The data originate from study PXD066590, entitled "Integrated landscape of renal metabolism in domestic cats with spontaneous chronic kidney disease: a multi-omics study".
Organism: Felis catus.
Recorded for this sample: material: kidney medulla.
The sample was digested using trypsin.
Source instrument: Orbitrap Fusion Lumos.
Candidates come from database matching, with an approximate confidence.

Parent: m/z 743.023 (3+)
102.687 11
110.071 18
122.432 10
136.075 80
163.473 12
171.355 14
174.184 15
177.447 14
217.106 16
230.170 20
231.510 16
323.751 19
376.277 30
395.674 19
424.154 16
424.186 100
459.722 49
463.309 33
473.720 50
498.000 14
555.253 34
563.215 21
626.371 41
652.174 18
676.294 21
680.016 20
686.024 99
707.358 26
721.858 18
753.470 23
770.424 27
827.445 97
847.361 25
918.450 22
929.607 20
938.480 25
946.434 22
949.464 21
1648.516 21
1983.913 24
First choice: C(+57.02)HAGHLNGVYYQGGSYSK(+229.16)
P(correct): 99%
Mods: carbamidomethylation on C1 and a TMT 6/10/11-plex tag on K18
Formula: C95[13C]4H144N27[15N]O29S
Matched intensity: 56%
Cleavages seen: 11 of 17
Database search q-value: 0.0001
Protein's organism: Felis catus
Measured neutral mass: 2226.047 Da
Peaks accounted for: immonium H = 110.07; immonium Y = 136.08; whole tag = 230.17; y1 = 376.28; b7^2 = 395.67; b8^2 = 424.19; y2 = 463.31; b9^2 = 473.72; b10^2 = 555.25; b5 = 563.22; y3 = 626.37; b6 = 676.29; y5 = 770.42; y6 = 827.45; b8 = 847.36; y7-NH3 = 938.48; b9 = 946.43